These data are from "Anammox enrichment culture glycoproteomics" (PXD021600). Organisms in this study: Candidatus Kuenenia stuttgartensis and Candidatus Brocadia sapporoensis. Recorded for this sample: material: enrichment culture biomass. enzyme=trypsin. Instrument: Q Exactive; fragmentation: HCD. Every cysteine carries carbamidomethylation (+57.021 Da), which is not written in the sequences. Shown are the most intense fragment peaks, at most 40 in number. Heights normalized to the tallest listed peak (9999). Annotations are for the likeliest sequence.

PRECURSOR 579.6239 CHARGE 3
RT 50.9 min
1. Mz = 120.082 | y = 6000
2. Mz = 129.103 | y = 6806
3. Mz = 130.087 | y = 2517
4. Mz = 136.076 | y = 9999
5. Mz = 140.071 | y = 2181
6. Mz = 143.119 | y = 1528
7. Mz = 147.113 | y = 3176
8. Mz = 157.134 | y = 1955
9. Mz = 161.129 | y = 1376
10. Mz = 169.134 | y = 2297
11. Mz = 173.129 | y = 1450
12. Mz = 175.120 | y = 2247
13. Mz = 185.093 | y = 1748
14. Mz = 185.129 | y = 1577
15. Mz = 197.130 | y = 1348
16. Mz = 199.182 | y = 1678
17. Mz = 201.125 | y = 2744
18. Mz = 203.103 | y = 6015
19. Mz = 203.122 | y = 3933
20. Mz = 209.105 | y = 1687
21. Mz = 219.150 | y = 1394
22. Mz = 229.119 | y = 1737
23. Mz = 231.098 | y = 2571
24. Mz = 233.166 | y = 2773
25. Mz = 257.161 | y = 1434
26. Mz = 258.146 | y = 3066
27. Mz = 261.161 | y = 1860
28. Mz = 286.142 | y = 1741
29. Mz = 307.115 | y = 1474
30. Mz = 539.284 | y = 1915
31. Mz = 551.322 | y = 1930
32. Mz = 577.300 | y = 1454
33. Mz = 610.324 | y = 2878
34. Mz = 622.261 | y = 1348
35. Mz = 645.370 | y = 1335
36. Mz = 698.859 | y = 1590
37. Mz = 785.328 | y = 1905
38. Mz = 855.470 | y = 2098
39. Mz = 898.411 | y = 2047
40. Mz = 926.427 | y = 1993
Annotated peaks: 147.113 = y(1)+, 539.284 = y(4)+, 610.324 = y(5)+, 185.093 = b(2)+, 129.103 = y(1)-H2O+, 130.087 = y(1)-NH3+, 257.161 = y(2)-H2O+, 258.146 = y(2)-NH3+, 136.076 = immonium Y
Leading candidate: SPHALYSEELATYQK
Match confidence: high
Modified residues: none
Chemical formula: C78H117N19O26
Explained intensity: 33%
Backbone bonds with an ion: 4 of 14
Protein: Argininosuccinate synthase (argG, Q1Q1A9)
Position in protein: 357-371
Taxon: Kuenenia stuttgartiensis
Order not shown by the fragments: S1-P2, H3-L10, T12-Q14